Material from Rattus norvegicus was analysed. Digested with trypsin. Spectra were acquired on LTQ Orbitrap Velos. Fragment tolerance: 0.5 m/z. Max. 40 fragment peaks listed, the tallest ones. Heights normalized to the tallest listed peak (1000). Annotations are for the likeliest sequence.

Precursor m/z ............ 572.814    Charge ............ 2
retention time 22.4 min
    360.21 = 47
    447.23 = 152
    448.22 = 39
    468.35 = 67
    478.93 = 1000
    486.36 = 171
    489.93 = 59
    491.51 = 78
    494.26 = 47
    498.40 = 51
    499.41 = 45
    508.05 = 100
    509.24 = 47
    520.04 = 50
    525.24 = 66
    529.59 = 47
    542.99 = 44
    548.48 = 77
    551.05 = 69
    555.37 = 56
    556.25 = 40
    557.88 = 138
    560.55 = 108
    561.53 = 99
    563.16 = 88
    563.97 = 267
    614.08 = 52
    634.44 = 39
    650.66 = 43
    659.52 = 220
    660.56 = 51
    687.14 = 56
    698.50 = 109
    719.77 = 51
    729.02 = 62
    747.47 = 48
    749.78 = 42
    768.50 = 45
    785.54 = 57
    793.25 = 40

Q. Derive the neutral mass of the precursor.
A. 1143.613 Da, calculated as (m/z − 1.00728) × 2.

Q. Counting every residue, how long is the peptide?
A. Its length is 11 residues.

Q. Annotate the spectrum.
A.
- y3, 360.21
- y4, 447.23
- y5, 560.55
- y6, 659.52
- y9^2+, 478.93
- b5, 486.36
- b7, 698.50
- b8, 785.54
- b5-H2O, 468.35
- precursor-H2O^2+, 563.97
- y4 13C, 448.22
- y6 13C, 660.56

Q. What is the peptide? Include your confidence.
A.
* GMPTVVISQGR, probability 99%